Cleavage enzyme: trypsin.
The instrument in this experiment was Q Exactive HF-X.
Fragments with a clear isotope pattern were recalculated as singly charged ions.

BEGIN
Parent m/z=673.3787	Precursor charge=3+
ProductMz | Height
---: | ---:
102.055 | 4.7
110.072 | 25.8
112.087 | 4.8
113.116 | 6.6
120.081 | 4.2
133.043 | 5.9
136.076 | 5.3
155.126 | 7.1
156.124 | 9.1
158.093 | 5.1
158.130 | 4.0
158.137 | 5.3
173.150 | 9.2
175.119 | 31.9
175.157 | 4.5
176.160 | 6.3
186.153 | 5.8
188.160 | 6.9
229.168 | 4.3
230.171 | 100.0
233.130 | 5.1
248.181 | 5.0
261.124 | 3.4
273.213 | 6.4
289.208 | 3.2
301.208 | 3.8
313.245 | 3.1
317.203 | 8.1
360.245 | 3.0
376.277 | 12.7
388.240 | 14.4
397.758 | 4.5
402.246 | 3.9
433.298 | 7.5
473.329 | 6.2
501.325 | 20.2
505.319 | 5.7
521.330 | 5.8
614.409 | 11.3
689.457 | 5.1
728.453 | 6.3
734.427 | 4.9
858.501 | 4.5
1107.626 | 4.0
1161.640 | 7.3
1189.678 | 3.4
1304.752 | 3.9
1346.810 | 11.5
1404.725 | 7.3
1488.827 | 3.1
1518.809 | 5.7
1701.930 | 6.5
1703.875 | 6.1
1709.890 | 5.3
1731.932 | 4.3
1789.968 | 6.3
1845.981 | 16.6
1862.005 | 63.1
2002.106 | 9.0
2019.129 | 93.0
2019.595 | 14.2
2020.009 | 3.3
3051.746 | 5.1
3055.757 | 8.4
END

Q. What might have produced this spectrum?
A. [TMT6plex]-SALLNEC[Carbamidomethyl]NK[TMT6plex]QGGLR, probability 99%

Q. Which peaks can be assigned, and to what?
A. {"Imm-E": 102.055, "Imm-R-NH3": 112.087, "Imm-C(cam)": 133.043, "y1-NH3": 158.093, "y1": 175.119, "whole tag": 230.171, "a1": 289.208, "b1": 317.203, "a2": 360.245, "b2": 388.240, "y4": 402.246, "a3": 473.329, "b3": 501.325, "b4": 614.409, "b5": 728.453, "y8": 1161.640, "y10": 1404.725, "b9": 1488.827, "y13": 1701.930}

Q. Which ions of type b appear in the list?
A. b1, b2, b3, b4, b5 and b9.